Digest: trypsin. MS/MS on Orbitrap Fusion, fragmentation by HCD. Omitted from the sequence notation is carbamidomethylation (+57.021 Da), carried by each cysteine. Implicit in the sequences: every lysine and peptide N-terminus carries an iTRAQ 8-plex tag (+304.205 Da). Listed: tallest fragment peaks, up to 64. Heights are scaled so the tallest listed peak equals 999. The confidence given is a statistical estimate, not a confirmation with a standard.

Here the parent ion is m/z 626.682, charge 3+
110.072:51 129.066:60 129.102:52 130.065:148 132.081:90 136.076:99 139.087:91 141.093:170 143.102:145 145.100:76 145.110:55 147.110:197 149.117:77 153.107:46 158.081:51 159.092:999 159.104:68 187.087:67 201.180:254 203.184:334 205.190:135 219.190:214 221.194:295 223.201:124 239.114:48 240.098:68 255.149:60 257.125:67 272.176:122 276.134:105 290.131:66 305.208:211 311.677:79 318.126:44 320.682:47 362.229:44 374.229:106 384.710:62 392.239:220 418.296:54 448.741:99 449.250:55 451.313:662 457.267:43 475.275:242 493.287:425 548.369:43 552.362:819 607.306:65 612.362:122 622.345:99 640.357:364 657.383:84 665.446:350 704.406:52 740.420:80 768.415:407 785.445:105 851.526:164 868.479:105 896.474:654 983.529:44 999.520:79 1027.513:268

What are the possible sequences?
  STFQQMWITK 99%

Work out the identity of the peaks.
159.092 is immonium W; 552.362 is y(2); 451.313 is y(1); 896.474 is b(5); 493.287 is b(2); 768.415 is b(4); 640.357 is b(3); 665.446 is y(3); 1027.513 is b(6); 475.275 is b(2)-H2O; 392.239 is b(1); 851.526 is y(4); 612.362 is a(3); 868.479 is a(5); 276.134 is internal FQ; 622.345 is b(3)-H2O; 740.420 is a(4); 999.520 is a(6); 257.125 is internal QQ; 290.131 is internal MW-CO; 318.126 is internal MW

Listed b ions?
b1, b2, b3, b4, b5 and b6.